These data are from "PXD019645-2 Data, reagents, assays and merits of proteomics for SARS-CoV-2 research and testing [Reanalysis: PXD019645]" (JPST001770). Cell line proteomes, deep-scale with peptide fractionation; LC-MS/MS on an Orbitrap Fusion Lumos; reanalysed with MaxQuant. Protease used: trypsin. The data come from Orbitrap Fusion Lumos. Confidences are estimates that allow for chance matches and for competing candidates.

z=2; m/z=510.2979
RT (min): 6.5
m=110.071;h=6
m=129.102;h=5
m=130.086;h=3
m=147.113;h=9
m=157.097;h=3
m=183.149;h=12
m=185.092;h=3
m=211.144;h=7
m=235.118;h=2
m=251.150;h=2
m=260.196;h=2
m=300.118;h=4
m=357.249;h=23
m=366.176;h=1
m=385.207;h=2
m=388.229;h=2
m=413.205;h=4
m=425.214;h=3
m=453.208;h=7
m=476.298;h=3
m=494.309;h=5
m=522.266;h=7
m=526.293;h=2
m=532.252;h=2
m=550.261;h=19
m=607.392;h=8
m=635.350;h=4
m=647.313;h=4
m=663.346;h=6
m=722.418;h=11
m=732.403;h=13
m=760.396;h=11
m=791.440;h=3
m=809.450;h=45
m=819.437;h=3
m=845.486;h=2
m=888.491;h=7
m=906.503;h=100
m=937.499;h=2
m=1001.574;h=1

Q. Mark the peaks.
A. y1 +K 147.11, y2 +I 260.20, y3 +P 357.25, y4 +H 494.31, y5 +L 607.39, y6 +D 722.42, y7 +S 809.45, y8 +P 906.50, b2 +LP 211.14, b4 +SD 413.21, b6 +LH 663.35, b7 +P 760.40, y1-H2O 129.10, y1-NH3 130.09, y4-H2O 476.30, y7-H2O 791.44, y8-H2O 888.49, a2 183.15, a4 385.21, a6 635.35, a7 732.40, int(PS-CO) 157.10, int(PS) 185.09, int(HP) 235.12, int(LH) 251.15, int(PSD) 300.12, int(DLH) 366.18, int(SDLH) 453.21, int(PSDLH) 550.26, int(PSDLHP) 647.31, imm H 110.07

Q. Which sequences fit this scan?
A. LPSDLHPIK (0.99)

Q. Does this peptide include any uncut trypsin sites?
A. None.